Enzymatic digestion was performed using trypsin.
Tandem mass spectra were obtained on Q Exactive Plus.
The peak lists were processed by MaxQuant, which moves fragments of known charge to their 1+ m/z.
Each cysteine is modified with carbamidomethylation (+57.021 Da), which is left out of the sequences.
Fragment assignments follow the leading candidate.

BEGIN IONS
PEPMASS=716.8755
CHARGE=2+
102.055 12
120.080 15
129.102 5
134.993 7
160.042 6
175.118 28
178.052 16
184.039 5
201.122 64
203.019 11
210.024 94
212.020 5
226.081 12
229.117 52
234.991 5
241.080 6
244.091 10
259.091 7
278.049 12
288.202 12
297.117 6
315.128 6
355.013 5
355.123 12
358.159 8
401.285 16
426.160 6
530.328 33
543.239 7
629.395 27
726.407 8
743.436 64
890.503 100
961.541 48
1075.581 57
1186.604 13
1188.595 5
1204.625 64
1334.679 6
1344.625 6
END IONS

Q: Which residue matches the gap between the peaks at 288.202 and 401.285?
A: Gap of 113.083 observed, consistent with residue mass 113.084 for leucine or isoleucine (L/I).

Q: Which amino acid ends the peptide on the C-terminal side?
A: Arginine, written R.

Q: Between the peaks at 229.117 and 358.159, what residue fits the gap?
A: A difference of 129.042 is observed; it matches glutamate (E), residue mass 129.043.

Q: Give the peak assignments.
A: 890.50: y7, 201.12: a2, 1204.63: y10, 743.44: y6, 1075.58: y9, 229.12: b2, 961.54: y8, 530.33: y4, 175.12: y1, 629.40: y5, 401.29: y3, 120.08: Imm-F, 1186.60: y10-H2O, 102.06: Imm-E, 288.20: y2, 226.08: EN-H2O internal, 244.09: EN internal, 726.41: y6-NH3, 358.16: b3, 259.09: EE internal, 543.24: b5, 315.13: ENA internal, 241.08: EE-H2O internal, 297.12: ENA-H2O internal

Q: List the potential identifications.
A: VEENAFNVEILR
Match probability: 99%
Other possibilities: n/a

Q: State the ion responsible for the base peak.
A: Peak at m/z 890.503, assigned y7: the last 7 residues (FNVEILR), charge 1+.

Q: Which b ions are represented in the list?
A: b2, b3 and b5.

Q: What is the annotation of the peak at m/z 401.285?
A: The peak at m/z 401.285 is assigned to y3, which represents the last 3 residues (ILR), charge 1+.

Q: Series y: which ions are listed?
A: y1, y2, y3, y4, y5, y6, y7, y8, y9 and y10.